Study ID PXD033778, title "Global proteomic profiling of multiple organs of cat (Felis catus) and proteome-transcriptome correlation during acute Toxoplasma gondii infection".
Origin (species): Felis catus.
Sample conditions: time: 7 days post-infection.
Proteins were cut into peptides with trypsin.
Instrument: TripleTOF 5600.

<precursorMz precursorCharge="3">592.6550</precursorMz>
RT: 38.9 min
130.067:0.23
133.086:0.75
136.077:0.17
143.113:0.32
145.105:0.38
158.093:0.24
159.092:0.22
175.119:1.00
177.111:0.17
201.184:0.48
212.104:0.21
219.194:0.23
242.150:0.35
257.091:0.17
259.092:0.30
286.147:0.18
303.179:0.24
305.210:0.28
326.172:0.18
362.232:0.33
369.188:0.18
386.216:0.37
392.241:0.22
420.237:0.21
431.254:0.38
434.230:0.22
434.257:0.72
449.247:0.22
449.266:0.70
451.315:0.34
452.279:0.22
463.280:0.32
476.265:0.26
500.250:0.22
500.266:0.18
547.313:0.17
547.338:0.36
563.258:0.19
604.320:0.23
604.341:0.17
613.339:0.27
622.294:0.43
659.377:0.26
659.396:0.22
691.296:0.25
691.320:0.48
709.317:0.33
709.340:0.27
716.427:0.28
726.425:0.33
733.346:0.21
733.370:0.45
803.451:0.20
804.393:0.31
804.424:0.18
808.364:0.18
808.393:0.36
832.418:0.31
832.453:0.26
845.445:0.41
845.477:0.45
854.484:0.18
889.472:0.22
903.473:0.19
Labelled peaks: {"y1-NH3": 158.093, "y1": 175.119, "whole tag": 305.210, "b1": 362.232, "b2-H2O": 431.254, "b2": 449.266, "y4": 476.265, "y5": 604.320, "b4": 659.396, "b5": 716.427, "y6": 733.370, "y7": 832.418, "b6": 845.477}
ID: (+304.21)-GSPLGEVVEQGIMR
Estimated probability: 0.99
PTMs: an iTRAQ 8-plex tag on the N-terminus; Error: -6.9 ppm; Share of listed intensity explained: 26%; Bonds covered: 10 of 13; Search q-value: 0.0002; Species: Felis catus; Residues the ladder does not order: P3-L4, G11-M13